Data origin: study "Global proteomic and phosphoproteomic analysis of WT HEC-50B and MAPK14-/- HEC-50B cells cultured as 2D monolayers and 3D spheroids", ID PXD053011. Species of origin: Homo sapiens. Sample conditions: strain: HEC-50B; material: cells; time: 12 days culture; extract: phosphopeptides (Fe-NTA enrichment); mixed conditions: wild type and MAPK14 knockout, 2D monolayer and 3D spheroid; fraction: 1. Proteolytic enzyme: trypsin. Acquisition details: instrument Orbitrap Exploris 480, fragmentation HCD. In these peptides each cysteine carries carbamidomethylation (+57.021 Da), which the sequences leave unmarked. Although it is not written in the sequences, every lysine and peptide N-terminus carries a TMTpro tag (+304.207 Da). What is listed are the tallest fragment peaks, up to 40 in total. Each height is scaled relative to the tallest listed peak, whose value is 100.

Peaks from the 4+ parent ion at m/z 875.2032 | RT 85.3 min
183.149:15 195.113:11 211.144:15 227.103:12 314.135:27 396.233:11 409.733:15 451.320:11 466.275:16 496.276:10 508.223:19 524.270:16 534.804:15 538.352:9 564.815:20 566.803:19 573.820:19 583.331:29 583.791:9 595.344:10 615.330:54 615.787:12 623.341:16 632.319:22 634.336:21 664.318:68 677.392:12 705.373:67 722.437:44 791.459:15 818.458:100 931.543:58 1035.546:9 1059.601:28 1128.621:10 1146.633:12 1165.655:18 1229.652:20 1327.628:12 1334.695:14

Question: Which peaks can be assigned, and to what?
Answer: 451.320 y1+, 538.352 y2+, 722.437 y4+, 615.787 y8++, 1327.628 y9+, 664.318 y9++, 634.336 b3+, 705.373 b4+, 818.458 b5+, 931.543 b6+, 1059.601 b7+, 1146.633 b8+, 1334.695 b10+, 791.459 y5-H3PO4+, 396.233 y5-H3PO4++, 1035.546 y7-H3PO4+, 566.803 y8-H3PO4++, 583.791 y8-CH4SO++, 1229.652 y9-H3PO4+, 615.330 y9-H3PO4++, 632.319 y9-CH4SO++, 1128.621 b8-H2O+, 183.149 int PI-CO, 195.113 int PP, 211.144 int PI, 227.103 int PE, 314.135 int PES, 524.270 int PESPI, 623.341 int PESPIV

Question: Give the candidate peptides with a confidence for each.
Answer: EAEALLQSMGLTPESPIVPPPM(+15.99)S(+79.97)PSSK - high, 99%

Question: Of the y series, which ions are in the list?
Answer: y1, y2, y4, y8 and y9.